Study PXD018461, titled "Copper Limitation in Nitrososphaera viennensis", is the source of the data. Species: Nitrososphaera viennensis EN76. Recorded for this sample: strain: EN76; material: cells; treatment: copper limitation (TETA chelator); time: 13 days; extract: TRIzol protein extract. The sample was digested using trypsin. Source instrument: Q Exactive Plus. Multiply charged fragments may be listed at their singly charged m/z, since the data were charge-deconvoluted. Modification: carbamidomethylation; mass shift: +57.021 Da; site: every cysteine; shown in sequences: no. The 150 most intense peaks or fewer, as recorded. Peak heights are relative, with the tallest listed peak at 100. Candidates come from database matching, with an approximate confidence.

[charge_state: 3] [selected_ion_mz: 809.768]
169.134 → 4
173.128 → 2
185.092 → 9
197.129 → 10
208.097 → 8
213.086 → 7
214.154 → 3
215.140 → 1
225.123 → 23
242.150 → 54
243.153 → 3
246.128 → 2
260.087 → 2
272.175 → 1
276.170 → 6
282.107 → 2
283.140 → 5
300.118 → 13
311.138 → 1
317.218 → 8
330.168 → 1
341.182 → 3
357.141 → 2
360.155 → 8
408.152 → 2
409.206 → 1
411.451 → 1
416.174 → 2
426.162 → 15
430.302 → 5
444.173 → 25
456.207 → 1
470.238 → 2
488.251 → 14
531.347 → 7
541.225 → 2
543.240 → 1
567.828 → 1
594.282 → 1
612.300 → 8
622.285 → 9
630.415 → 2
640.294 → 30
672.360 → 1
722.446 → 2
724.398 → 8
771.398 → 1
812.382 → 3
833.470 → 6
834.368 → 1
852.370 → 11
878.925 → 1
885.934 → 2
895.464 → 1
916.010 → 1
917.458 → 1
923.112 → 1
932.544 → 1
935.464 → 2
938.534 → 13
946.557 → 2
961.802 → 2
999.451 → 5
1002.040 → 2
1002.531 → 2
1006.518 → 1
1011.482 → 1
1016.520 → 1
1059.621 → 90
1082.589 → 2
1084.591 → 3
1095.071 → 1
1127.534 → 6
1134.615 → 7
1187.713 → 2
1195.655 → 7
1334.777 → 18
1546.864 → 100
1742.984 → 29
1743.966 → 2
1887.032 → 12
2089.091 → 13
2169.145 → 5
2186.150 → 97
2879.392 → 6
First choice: IQPSDGSPVPDFKPGQFVTLGLK
Posterior probability: 99%
Modifications: none | Formula: C112H175N27O33 | Intensity explained: 74% | Bond coverage: 12 of 22 | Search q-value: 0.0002 | Organism: Nitrososphaera viennensis | Measured neutral mass: 2426.282 Da | Order not fixed by the main ion series: I1-Q2, S4-D5, G6-S7, P8-V9, P10-D11, P14-F17, G21-K23
Assigned peaks: 169.13: internal PV-CO; 185.09: internal PS; 197.13: internal PV; 213.09: internal PD; 214.15: a(2); 215.14: internal TL; 225.12: b(2)-NH3; 242.15: b(2); 243.15: b(2) isotope; 260.09: internal SDG; 276.17: internal FK; 282.11: internal PSD-H2O; 283.14: internal PGQ; 300.12: internal PSD; 317.22: y(3); 341.18: internal GSPV; 357.14: internal PSDG; 360.16: internal PDF; 409.21: b(4)-NH3; 430.30: y(4); 444.17: internal PSDGS; 488.25: internal PDFK; 531.35: y(5); 541.23: internal PSDGSP; 630.42: y(6); 1059.62: y(10); 1187.71: y(11); 1334.78: y(12); 1546.86: y(14); 1742.98: y(16); 1887.03: y(18); 2089.09: y(20); 2186.15: y(21)